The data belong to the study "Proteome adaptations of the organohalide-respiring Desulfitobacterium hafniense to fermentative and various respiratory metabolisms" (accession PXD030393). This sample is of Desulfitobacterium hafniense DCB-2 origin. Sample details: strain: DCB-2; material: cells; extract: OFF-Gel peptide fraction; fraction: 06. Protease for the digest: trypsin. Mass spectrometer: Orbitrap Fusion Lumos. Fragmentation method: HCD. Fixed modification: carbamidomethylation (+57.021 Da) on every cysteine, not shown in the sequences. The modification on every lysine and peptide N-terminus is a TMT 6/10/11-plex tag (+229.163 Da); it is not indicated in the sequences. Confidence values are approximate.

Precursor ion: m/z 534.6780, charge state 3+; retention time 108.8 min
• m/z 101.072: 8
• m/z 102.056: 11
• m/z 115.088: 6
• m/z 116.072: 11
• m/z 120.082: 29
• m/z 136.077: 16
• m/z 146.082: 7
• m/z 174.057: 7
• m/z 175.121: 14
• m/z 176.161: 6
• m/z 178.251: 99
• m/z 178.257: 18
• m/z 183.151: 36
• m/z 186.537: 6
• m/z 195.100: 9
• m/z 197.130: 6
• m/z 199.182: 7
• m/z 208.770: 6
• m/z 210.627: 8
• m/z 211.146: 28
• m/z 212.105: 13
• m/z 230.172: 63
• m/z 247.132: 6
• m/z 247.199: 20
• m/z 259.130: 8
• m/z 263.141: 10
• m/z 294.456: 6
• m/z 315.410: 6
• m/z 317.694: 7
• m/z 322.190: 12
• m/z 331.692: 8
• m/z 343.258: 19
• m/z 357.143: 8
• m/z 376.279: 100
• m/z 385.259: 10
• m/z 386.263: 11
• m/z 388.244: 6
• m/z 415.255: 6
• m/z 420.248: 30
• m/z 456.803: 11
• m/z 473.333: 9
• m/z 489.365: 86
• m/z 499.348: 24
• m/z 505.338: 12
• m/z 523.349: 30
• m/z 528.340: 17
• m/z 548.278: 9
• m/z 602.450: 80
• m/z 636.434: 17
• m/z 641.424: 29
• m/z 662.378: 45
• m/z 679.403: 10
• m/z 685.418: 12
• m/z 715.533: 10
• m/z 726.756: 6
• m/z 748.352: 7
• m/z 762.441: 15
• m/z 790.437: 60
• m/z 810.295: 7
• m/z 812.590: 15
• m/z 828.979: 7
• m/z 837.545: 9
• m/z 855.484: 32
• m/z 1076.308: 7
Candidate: W(kyn)IEQPLLLK
Posterior probability: 90%
Calculated monoisotopic mass: 1600.9958 Da | Error: +10.2 ppm | Intensity explained: 43% | Backbone bonds with an ion: 7 of 8 | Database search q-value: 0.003 | Taxon: Desulfitobacterium hafniense | Order not fixed by the main ion series: I2-E3
Explained peaks: 376.279 (y1); 489.365 (y2); 602.450 (y3); 715.533 (y4); 812.590 (y5); 420.248 (b1); 662.378 (b3); 790.437 (b4); 505.338 (a2); 762.441 (a4); 101.072 (imm Q); 102.056 (imm E); 230.172 (whole tag)